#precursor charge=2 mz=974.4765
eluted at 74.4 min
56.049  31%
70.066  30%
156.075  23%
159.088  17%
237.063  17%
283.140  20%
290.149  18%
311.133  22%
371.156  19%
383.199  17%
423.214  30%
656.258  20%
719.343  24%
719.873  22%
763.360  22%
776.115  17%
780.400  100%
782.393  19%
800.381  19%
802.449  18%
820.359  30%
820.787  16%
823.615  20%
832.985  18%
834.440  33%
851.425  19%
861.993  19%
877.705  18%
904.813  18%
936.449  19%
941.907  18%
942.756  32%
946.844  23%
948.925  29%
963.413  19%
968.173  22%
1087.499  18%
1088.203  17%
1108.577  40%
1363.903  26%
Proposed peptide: YFETDAITNIPNVQSVH (confidence 80%)
Precursor neutral mass: 1946.938 Da
Identified fragments: 70.066 Imm-P; 156.075 y1+; 283.140 a2+; 656.258 b5+; 763.360 y7-NH3+; 780.400 y7+; 1108.577 y10+

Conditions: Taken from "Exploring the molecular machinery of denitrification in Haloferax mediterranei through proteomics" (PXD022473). organism=Haloferax mediterranei ATCC 33500. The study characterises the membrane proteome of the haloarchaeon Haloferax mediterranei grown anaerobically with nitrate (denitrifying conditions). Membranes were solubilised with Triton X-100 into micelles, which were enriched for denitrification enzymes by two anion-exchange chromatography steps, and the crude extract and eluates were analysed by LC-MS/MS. Experimental condition: strain: R-4 (ATCC 33500); material: membrane fraction (detergent micelles); genotype: wild type; treatment: anaerobic with 50 mM nitrate (denitrifying); time: 6 days anaerobic incubation; medium: 20% salt water with 0.5% yeast extract; extract: Triton X-100 solubilised membrane proteins; method: reversed-phase peptide LC, positive ESI QTOF, Auto MS/MS. The proteins were cleaved with trypsin. Precursors were fragmented using CID.